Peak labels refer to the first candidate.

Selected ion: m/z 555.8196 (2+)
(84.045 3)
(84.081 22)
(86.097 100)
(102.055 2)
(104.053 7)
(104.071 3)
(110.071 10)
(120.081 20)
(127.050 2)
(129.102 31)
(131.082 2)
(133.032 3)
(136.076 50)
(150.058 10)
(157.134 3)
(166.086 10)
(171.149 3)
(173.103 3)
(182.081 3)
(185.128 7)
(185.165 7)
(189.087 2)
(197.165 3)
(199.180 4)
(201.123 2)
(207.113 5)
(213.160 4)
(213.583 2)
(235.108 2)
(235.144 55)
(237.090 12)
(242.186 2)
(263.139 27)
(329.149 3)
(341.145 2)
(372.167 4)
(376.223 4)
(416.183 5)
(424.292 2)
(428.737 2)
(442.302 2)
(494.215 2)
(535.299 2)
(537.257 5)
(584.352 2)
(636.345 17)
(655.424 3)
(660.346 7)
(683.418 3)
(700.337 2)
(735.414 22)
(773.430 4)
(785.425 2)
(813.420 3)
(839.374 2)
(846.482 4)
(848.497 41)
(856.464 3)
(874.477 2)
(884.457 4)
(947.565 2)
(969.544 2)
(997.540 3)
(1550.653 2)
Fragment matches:
y(1) +F	166.09
y(4) +RNV	535.30
y(5) +T	636.35
y(6) +V	735.41
y(7) +I	848.50
y(8) +V	947.57
b(2) +YV	263.14
b(3) +I	376.22
b(7)	846.48
a(2)	235.14
int(VI-CO)	185.17
int(VT)	201.12
int(VI)	213.16
imm L/I	86.10
imm F	120.08
imm Y	136.08
Candidate sequences:
  YVIVTRNVF (0.99)
Chemical formula: C53H83N13O13
Error: +1.2 ppm
Share of listed intensity explained: 63%
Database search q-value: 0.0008
Species: Homo sapiens

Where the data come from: The study's record names Homo sapiens and Human immunodeficiency virus 1. HLA class I-peptide complexes immunoprecipitated with W6/32 from infected cells, acid-eluted, RP-HPLC pre-fractionated into odd/even pools; nanoLC C18 60 min gradient, Q Exactive HF-X DDA, HCD. Sample details: strain: CD4.221-C*12:02; material: B lymphoblastoid cells; treatment: HIV-1 NL4-3 PolV472A infection; genotype: virus Pol V472A mutant; time: 3 days post infection; extract: HLA class I peptides (W6/32 immunoprecipitation); fraction: odd fraction pool. Digestion protocol: none (no protease).